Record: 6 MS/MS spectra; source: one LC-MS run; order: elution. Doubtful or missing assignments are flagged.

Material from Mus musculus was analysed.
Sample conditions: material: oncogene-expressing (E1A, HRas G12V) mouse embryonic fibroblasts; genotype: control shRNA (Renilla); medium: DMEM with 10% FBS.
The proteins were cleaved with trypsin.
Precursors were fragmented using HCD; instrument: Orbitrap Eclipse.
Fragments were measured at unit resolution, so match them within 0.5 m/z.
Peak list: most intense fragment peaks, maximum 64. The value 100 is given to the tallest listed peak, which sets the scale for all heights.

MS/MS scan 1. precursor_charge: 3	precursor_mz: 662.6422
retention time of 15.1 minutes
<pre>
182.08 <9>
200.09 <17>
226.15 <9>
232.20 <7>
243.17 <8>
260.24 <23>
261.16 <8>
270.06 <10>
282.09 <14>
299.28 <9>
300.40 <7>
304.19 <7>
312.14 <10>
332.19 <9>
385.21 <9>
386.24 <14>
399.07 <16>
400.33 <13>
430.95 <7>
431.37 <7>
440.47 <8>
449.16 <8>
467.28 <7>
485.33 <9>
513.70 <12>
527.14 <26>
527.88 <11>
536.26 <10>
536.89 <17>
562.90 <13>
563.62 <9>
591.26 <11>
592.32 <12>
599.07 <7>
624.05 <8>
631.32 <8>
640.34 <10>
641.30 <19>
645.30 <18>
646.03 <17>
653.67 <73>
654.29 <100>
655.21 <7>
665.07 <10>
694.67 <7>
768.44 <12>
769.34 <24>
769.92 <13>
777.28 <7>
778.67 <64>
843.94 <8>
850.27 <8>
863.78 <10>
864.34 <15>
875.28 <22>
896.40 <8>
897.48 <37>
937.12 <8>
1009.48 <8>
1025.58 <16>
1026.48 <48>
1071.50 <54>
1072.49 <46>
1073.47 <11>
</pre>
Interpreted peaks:
ion	m/z
y8	875.28
y10	1071.50
y10^2+	536.26
y13^2+	694.67
y15^2+	778.67
y17^2+	864.34
b2	260.24
b4	431.37
b6	599.07
y3-NH3	332.19
b9-H2O^2+	449.16
b13-H2O^2+	641.30
a2	232.20
b8-H2O or y15-H2O^2+	769.34
b18-H2O^2+ or b9-H2O	897.48
y10 isotope	1072.49
Call: VC(+57.02)GNPATSQPVTSSNHSSR
P(correct): 0.75
Alternative assignments: none in contention

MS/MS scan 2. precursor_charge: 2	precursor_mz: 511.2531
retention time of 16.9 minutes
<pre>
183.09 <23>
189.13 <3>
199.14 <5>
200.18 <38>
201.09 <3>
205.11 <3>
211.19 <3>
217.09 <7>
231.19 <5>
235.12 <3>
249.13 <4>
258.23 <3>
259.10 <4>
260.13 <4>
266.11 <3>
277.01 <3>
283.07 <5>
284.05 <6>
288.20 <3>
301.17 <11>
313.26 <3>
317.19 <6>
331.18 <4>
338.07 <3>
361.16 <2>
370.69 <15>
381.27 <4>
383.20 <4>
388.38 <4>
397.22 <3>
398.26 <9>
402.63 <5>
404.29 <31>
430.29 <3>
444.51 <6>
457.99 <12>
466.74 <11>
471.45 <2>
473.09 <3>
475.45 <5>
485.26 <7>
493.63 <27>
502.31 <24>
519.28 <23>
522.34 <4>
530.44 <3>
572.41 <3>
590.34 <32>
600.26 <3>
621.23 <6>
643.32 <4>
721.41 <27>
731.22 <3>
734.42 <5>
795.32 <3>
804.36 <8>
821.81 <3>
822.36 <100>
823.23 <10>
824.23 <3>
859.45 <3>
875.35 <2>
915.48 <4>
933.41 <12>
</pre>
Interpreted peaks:
ion	m/z
y3	317.19
y4	404.29
y5	519.28
y6	590.34
y7	721.41
y8	822.36
b2	200.18
b3	301.17
b9	875.35
y6-H2O	572.41
y8-H2O	804.36
y9-NH3	933.41
y9-H2O^2+	466.74
b2-NH3	183.09
b3-H2O	283.07
b3-NH3	284.05
b5-H2O	485.26
b6-H2O	600.26
y8 isotope	823.23
Call: AQTMAN(+0.98)SGIK
P(correct): 0.99
Alternative assignments: none in contention
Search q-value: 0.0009 | Order not fixed by the main ion series: A1-Q2, G8-I9

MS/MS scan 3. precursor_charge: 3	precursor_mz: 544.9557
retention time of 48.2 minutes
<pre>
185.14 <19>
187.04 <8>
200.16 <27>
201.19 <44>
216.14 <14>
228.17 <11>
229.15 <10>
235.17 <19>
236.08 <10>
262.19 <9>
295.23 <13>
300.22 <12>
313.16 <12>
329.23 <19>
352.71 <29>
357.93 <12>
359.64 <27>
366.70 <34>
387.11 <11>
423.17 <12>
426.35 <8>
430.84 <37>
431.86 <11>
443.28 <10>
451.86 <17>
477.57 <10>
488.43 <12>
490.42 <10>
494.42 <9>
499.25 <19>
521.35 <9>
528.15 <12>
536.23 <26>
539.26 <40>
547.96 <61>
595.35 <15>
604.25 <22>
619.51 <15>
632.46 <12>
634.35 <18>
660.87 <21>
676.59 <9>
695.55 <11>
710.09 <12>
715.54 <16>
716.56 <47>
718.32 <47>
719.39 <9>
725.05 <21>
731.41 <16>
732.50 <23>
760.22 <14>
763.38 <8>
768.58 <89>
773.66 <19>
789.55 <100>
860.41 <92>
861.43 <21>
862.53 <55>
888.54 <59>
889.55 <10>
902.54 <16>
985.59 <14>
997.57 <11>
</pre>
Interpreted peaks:
ion	m/z
y5	634.35
y6	763.38
y7	860.41
y7^2+	430.84
y8	997.57
y8^2+	499.25
y9^2+	547.96
y10^2+	604.25
y11^2+	660.87
y12^2+	725.05
y13^2+	768.58
b2	185.14
b3	313.16
b4	426.35
b3-H2O	295.23
y4 or b5-H2O	521.35
y7 isotope	861.43
Call: PSQILPHPELC(+57.02)SVR
P(correct): 0.99
Alternative assignments: none in contention
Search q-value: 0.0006 | Order not fixed by the main ion series: L10-R14

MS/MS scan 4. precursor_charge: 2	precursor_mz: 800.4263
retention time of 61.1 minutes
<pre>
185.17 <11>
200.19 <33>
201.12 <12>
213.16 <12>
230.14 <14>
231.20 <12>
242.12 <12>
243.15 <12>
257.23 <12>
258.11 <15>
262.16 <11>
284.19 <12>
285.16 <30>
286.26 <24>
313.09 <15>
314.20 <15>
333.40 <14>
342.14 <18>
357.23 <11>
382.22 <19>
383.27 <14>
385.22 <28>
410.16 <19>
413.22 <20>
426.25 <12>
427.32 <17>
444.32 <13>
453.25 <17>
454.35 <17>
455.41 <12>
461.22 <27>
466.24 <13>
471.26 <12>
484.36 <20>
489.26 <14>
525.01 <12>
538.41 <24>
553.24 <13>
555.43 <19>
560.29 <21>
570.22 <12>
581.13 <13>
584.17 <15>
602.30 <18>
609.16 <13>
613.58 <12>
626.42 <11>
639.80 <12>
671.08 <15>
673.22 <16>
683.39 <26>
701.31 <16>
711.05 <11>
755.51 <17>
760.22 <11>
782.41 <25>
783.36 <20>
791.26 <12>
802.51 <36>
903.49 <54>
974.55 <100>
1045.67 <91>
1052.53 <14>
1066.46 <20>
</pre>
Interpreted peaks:
ion	m/z
y2	262.16
y4	461.22
y5	560.29
y7	802.51
y8	903.49
y9	974.55
y10	1045.67
b3	200.19
b5	427.32
b6	555.43
b7	626.42
y4-NH3	444.32
b6-NH3	538.41
a4	285.16
Call: AAGLNQAATELVQASR
P(correct): 0.99
Alternative assignments: none in contention
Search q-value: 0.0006 | Order not fixed by the main ion series: A1-G3, L4-N5, E10-L11, Q13-A14, S15-R16

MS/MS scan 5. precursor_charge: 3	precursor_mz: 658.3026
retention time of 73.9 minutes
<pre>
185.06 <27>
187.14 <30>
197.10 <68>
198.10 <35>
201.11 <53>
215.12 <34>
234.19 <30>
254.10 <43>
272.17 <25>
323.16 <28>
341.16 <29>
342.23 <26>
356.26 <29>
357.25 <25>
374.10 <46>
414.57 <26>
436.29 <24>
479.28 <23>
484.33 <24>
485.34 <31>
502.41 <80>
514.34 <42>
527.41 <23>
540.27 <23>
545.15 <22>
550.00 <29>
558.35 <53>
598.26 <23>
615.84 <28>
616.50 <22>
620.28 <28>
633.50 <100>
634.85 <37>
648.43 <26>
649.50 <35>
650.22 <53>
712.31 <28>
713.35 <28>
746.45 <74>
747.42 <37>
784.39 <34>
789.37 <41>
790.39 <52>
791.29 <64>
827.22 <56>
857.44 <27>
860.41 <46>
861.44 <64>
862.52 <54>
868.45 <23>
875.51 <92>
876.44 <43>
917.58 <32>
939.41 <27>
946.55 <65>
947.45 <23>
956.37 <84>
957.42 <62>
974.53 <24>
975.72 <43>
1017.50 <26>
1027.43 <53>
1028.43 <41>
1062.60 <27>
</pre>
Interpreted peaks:
ion	m/z
y4	502.41
y5	633.50
y6	746.45
y7	875.51
y8	946.55
y9	1017.50
b6	540.27
b8	712.31
b9^2+	414.57
b10	956.37
b11	1027.43
b11^2+	514.34
b12^2+	550.00
y3-H2O	356.26
y4-H2O	484.33
y7-H2O	857.44
b10-NH3	939.41
y6 isotope	747.42
y7 isotope	876.44
y8 isotope	947.45
b10 isotope	957.42
b11 isotope	1028.43
Call: NPGVGN(+0.98)GDDEAAELMQQVK
P(correct): 0.75
Alternative assignments: N(+0.98)PGVGNGDDEAAELMQQVK [0.20]
Localization is not certain.

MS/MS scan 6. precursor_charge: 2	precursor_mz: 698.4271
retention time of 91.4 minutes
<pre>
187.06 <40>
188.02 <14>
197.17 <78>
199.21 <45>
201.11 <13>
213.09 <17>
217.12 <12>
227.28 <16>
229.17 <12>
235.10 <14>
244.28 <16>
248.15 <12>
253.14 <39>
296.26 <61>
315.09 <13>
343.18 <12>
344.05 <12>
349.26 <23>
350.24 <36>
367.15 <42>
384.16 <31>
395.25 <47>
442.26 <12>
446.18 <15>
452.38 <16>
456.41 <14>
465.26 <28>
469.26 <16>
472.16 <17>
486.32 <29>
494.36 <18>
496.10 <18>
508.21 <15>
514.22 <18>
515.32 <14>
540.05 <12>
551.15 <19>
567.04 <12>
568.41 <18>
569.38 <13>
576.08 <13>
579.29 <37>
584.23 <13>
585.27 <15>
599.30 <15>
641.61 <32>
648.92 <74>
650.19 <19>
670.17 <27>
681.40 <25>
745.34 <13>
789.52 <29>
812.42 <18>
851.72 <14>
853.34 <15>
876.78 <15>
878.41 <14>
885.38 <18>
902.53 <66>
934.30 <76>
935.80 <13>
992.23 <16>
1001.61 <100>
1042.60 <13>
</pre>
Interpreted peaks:
ion	m/z
y2	248.15
y7	789.52
y8	902.53
y9	1001.61
y12^2+	648.92
b2	197.17
b3	296.26
b4	395.25
b5	494.36
Call: VPVVVLEDILATK
P(correct): 0.99
Alternative assignments: none in contention
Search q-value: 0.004 | Order not fixed by the main ion series: E7-A11, T12-K13